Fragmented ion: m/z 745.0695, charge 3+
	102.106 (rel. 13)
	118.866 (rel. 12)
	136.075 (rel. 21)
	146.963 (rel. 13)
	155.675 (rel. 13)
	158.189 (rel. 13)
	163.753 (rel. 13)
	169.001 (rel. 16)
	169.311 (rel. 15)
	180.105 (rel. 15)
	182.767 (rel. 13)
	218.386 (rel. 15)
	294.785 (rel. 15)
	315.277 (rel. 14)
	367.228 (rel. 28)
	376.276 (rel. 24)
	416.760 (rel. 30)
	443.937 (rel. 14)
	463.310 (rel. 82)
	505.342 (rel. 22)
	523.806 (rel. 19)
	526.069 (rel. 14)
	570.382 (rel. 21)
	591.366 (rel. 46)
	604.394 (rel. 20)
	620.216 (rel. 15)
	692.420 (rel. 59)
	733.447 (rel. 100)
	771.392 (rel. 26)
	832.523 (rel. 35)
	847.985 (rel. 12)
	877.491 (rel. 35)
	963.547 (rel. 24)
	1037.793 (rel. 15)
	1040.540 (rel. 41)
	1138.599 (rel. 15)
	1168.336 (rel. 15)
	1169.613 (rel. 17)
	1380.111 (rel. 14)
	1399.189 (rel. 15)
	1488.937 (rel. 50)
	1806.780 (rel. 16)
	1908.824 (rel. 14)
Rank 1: K(tmt)FVEVMTEYNATQSK(tmt)
How sure: strong, 95%
Chemical formula: C94[13C]8H163N21[15N]2O30S; Theoretical neutral mass: 2232.1866 Da; Cleavages seen: 12 of 14; Measured neutral mass: 2232.187 Da; Residues the ladder does not order: K1-F2, N10-A11
Annotation:
mz,ion
376.276,y1
463.310,y2
591.366,y3
692.420,y4
877.491,y6
1040.540,y7
1169.613,y8
505.342,b2
604.394,b3
733.447,b4
367.228,b4 2+
832.523,b5
416.760,b5 2+
963.547,b6
771.392,b11 2+
523.806,b7-H2O 2+
136.075,immonium Y

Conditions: Species sampled: Mus musculus. The sample: material: brain myelin; mixed conditions: wild type and FA2H knockout at 6, 13 and 17 months. Cleaved with trypsin. Mass spectrometer: LTQ Orbitrap Velos. Note that fragments of known charge are reported as if singly charged.